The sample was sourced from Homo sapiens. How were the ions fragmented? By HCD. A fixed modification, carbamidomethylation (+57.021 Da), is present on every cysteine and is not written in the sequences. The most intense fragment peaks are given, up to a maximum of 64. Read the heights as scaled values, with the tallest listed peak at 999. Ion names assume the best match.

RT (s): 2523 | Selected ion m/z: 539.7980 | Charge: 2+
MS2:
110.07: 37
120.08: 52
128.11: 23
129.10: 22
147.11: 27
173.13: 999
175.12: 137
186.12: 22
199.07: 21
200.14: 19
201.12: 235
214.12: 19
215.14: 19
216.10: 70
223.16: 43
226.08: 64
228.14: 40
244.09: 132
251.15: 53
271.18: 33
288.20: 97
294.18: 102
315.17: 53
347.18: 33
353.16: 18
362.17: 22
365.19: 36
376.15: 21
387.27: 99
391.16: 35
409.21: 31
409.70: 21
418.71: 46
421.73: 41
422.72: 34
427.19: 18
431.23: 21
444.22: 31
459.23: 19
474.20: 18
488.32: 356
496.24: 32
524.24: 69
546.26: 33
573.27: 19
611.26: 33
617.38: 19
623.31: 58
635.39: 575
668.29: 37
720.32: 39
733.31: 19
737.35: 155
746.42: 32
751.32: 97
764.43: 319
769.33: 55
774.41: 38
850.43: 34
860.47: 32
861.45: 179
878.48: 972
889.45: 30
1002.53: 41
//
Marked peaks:
173.13 → a2
878.48 → y7
635.39 → y5
488.32 → y4
764.43 → y6
201.12 → b2
861.45 → y7-17
175.12 → y1
244.09 → int. NE
387.27 → y3
288.20 → y2
216.10 → int. NE-28
226.08 → int. NE-18
315.17 → b3
120.08 → F immonium
228.14 → int. LN
391.16 → int. NEF
271.18 → y2-17
860.47 → y7-18
746.42 → y6-18
431.23 → y7-17(2+)
573.27 → b5-18
200.14 → int. LN-28
617.38 → y5-18
Assignment: SLNEFTVIR
How sure: 0.99
Intensity explained: 75%; From protein: Zinc finger and BTB domain-containing protein 46 (ZBTB46, Q86UZ6); Location: 407-415